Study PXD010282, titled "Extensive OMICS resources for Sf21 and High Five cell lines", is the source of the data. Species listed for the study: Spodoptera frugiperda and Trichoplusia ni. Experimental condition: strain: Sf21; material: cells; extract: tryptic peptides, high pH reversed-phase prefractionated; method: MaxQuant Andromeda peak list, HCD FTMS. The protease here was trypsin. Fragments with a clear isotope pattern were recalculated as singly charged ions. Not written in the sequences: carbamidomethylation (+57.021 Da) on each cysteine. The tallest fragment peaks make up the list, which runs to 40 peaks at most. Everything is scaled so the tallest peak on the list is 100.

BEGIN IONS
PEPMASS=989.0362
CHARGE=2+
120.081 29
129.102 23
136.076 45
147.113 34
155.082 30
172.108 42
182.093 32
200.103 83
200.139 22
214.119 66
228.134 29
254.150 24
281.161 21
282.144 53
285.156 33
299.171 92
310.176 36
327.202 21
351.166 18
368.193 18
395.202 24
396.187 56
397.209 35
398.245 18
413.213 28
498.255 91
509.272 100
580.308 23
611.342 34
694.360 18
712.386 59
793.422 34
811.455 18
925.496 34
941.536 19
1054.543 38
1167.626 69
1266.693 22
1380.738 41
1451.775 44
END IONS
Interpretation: QAVNLANVLENVTITSYK, 99%
Modifications: none | Formula: C87H145N23O29 | Monoisotopic mass: 1976.0579 Da | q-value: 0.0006 | Observed mass: 1976.058 Da | Stretches of unproven order: Q1-A2
Marked peaks:
y1	147.113
y2	310.176
y3	397.209
y4	498.255
y5	611.342
y6	712.386
y7	811.455
y8	925.496
y9	1054.543
y10	1167.626
y11	1266.693
y12	1380.738
y13	1451.775
b2	200.103
b3	299.171
b4	413.213
y1-H2O	129.102
b2-H2O	182.093
b3-H2O	281.161
b3-NH3	282.144
b4-H2O	395.202
b4-NH3	396.187
b5-NH3	509.272
b6-NH3	580.308
b8-NH3	793.422
a2	172.108
internal NL-CO	200.139
internal VN	214.119
internal NL	228.134
internal AVN	285.156
internal VNL	327.202
Y immonium	136.076